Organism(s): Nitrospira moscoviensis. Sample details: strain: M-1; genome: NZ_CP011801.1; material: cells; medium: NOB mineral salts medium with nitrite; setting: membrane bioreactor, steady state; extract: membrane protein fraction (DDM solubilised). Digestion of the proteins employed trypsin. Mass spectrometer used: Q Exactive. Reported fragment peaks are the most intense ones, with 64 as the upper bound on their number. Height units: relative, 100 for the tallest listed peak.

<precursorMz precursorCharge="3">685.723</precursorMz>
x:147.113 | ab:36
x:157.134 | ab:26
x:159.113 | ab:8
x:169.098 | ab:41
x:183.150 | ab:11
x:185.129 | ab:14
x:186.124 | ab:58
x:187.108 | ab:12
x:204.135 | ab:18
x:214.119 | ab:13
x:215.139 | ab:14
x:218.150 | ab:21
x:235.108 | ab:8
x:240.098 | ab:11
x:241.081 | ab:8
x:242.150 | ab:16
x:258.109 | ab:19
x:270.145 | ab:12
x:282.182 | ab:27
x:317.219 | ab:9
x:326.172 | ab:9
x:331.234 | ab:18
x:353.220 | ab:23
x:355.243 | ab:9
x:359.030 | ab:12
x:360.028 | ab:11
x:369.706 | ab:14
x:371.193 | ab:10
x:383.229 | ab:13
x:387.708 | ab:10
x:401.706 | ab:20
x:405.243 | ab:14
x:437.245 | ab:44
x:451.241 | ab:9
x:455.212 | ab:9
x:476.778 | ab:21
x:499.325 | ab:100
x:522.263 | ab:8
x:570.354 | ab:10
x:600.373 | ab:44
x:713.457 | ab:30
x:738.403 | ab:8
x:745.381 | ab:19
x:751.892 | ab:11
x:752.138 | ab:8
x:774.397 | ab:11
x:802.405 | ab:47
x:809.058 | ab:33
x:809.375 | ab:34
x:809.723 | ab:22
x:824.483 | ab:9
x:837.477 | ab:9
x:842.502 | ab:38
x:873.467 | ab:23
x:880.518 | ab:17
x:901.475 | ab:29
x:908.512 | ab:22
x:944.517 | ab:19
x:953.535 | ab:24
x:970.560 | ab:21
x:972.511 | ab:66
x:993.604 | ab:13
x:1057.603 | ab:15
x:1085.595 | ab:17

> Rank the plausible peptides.
VVRGWM(ox)GVAIQEITPALAK, probability 99%

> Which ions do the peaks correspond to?
147.113: y1, 218.150: y2, 331.234: y3, 499.325: y5, 600.373: y6, 713.457: y7, 842.502: y8, 970.560: y9, 355.243: b3, 745.381: b6, 802.405: b7, 401.706: b7++, 901.475: b8, 451.241: b8++, 972.511: b9, 1085.595: b10, 824.483: y8-H2O, 953.535: y9-NH3, 476.778: y9-H2O++, 738.403: b7-CH4SO, 837.477: b8-CH4SO, 908.512: b9-CH4SO, 944.517: a9, 1057.603: a10, 157.134: internal-AI-CO, 169.098: internal-PA, 185.129: internal-AI, 215.139: internal-IT, 240.098: internal-QE-H2O, 242.150: internal-IQ, 258.109: internal-QE, 270.145: internal-TPA, 282.182: internal-PAL, 353.220: internal-PALA, 371.193: internal-IQE, 383.229: internal-ITPA

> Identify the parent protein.
Putative periplasmic serine endoprotease DegP-like (htrA, A0A0K2GGK4), residues 286 to 304.